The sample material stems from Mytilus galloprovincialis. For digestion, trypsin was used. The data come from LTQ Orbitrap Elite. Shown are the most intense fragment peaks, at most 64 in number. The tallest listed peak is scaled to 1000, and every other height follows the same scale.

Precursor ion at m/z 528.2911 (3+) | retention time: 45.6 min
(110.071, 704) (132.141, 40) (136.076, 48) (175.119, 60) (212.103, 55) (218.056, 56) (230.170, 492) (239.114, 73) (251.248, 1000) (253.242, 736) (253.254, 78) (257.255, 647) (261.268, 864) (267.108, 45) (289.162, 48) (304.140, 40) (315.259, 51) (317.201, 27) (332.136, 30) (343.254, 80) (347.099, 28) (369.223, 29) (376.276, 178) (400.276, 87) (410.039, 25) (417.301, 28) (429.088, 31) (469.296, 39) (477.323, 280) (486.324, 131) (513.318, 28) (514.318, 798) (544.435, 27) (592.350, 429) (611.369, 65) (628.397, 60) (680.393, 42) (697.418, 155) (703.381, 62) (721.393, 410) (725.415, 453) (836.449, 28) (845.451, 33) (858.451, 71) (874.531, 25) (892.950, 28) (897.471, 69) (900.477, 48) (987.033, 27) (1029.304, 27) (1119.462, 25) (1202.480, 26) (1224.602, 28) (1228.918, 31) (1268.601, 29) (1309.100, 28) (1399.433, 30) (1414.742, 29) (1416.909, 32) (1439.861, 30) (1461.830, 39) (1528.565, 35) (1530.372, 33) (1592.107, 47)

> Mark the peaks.
  514.318 b3
  110.071 imm(H)
  230.170 cleaved tag
  725.415 b5
  592.350 y3
  721.393 y4
  477.323 y2
  376.276 y1
  697.418 a5
  486.324 a3
  400.276 b2
  343.254 b1
  239.114 int(HE-CO)
  858.451 y5
  611.369 b4
  703.381 y4-H2O
  212.103 int(NP)
  315.259 a1
  267.108 int(HE)
  845.451 b6-NH3

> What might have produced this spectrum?
[TMT6plex]-IGNPNHEDTK[TMT6plex]
How sure: near certain

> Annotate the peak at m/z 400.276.
The identity of the m/z 400.276 peak is b2: the first 2 residues (IG), charge 1+.

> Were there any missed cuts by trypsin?
None were missed.

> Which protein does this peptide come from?
Aldehyde dehydrogenase family 9 member A1 (MGAL_10B043331, A0A8B6HMG6), residues 372 to 381.

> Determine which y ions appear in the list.
y1, y2, y3, y4 and y5.